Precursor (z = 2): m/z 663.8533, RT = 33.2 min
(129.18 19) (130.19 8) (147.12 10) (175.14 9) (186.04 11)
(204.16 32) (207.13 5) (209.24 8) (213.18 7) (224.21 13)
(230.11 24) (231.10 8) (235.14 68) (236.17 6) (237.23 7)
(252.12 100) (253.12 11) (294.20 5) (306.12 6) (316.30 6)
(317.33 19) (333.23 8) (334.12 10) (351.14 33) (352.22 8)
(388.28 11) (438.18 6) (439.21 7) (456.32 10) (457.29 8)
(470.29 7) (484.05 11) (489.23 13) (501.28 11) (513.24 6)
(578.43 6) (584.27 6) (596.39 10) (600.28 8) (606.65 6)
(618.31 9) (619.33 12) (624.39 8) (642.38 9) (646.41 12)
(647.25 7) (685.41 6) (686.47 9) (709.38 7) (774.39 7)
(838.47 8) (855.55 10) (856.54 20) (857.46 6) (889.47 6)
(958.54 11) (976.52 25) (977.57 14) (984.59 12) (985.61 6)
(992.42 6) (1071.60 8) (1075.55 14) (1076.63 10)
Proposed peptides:
1) NHVSGTLETALGK - 99%
Elemental formula: C56H95N17O20 | Error: -1.4 ppm | Intensity explained: 60% | Bond coverage: 10 of 12 | Species: Homo sapiens | Specificity: one end was not made by the enzyme | Order taken from the database: N1-H2, G5-T6
Assignments:
y1-18 129.18
y1 147.12
y2-18 186.04
y2 204.16
a2 224.21
b2-17 235.14
b2 252.12
y3 317.33
b3-18 333.23
b3-17 334.12
b3 351.14
b3 isotope 352.22
y4 388.28
b4 438.18
y5 489.23
b6 596.39
y6-18 600.28
y6 618.31
b7 709.38
b8 838.47
y9 889.47
y10-18 958.54
y10 976.52
y10 isotope 977.57
b10-18 992.42
y11 1075.55
y11 isotope 1076.63

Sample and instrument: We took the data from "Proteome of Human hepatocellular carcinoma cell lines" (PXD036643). Sample source (organism): Homo sapiens. Peptides were generated by digestion with trypsin. The instrument in this experiment was Q Exactive HF; ions were fragmented by HCD. Expect fragment mass errors of up to 0.5 m/z.